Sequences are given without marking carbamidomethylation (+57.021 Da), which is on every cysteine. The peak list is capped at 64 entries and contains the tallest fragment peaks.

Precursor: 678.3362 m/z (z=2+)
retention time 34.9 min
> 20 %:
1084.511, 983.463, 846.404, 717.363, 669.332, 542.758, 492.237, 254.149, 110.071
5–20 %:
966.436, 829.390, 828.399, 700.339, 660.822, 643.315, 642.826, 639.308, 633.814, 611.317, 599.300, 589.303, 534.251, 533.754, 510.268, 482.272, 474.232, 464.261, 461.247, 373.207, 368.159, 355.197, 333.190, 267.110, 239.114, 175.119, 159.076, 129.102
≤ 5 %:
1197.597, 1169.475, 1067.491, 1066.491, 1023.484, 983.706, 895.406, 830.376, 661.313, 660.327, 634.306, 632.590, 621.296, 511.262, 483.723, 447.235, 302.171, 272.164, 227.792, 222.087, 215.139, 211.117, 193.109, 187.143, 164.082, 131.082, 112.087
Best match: ASLTHEQQQSAR, probability 99%
Elemental formula: C54H90N20O21 | Calculated monoisotopic mass: 1354.6589 Da | Error: -0.8 ppm | Explained intensity: 90% | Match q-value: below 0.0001 | Species: Mus musculus | Measured neutral mass: 1354.658 Da | Residues whose order the peaks leave open: S10-A11
Matched peaks: 110.071 imm. H; 112.087 imm. R-NH3; 131.082 a2; 159.076 b2; 175.119 y1; 187.143 internal-LT-CO; 211.117 internal-TH-CO; 215.139 internal-LT; 239.114 internal-TH; 254.149 b3-H2O; 267.110 internal-HE; 272.164 b3; 302.171 internal-SLT; 333.190 y3; 355.197 b4-H2O; 368.159 internal-THE; 373.207 b4; 461.247 y4; 482.272 a5; 483.723 y8-NH3++; 492.237 y8++; 510.268 b5; 533.754 y9-H2O++; 534.251 y9-NH3++; 542.758 y9++; 589.303 y5; 599.300 y10++; 611.317 a6; 621.296 b6-H2O; 633.814 y11-H2O++; 634.306 y11-NH3++; 639.308 b6; 642.826 y11++; 669.332 parent-H2O++; 700.339 y6-NH3; 717.363 y6; 828.399 y7-H2O; 829.390 y7-NH3; 846.404 y7; 966.436 y8-NH3; 983.463 y8; 1023.484 b9; 1066.491 y9-H2O; 1067.491 y9-NH3; 1084.511 y9; 1197.597 y10

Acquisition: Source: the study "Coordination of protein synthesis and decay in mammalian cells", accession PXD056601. Source organism: Mus musculus. Cleavage enzyme: trypsin. Mass spectrometer Orbitrap Exploris 480, fragmentation HCD.